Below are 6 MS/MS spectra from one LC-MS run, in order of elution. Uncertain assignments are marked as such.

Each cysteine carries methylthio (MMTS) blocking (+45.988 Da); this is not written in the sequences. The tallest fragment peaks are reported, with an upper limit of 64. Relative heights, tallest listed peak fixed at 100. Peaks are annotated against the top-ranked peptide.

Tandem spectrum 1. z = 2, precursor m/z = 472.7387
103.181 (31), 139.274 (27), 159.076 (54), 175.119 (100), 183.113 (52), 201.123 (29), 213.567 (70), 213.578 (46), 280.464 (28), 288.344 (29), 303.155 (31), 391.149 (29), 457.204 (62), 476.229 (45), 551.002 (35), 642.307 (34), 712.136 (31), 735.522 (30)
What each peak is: none made
Best hit: no reliable match

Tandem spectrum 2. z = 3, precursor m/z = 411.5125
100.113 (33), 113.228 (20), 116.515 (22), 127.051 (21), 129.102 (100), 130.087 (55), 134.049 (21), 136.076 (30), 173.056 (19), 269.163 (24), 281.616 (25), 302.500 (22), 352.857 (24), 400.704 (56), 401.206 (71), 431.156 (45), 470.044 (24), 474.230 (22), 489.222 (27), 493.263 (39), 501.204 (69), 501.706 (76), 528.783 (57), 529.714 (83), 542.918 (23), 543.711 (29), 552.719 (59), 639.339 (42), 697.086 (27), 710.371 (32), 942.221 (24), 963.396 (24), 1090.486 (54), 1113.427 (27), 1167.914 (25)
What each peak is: none made
Best hit: unassigned

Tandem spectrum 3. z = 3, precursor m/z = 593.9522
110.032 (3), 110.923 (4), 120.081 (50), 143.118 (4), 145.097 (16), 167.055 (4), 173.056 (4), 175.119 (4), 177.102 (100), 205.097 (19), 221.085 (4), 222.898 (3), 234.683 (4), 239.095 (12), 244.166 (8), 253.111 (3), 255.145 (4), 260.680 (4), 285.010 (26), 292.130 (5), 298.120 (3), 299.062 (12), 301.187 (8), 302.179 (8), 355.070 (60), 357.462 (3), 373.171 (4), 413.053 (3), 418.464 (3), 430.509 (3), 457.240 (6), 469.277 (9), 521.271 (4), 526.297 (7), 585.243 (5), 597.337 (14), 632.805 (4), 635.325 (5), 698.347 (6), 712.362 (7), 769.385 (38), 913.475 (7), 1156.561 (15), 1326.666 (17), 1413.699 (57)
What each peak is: none made
Best hit: unassigned

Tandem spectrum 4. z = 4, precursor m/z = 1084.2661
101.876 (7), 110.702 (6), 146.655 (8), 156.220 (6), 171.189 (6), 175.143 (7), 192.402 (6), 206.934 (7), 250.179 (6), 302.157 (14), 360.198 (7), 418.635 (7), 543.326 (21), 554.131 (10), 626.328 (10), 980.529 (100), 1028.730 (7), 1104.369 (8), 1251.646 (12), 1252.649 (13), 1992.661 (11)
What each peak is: none made
Best hit: unknown

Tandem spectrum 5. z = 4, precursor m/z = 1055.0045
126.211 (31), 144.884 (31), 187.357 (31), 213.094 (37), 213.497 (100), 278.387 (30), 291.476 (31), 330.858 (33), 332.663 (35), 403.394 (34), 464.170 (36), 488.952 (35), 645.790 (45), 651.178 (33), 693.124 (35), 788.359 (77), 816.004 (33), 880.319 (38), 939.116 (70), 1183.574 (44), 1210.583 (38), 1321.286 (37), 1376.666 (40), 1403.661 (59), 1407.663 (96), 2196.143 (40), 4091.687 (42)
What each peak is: none made
Best hit: unassigned

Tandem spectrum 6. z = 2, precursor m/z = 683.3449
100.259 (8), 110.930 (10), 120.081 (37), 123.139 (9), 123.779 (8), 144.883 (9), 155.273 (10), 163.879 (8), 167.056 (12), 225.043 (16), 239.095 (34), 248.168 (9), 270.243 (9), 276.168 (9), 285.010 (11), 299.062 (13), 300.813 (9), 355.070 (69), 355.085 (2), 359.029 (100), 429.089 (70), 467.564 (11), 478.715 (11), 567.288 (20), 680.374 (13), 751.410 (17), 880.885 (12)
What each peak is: none made
Best hit: unknown

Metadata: Species sampled: Mus musculus. Recorded for this sample: strain: C57BL/6; material: pancreas; health: normal; extract: extracellular matrix proteins. Digestion of the proteins employed trypsin. Mass spectrometer: Q Exactive HF-X.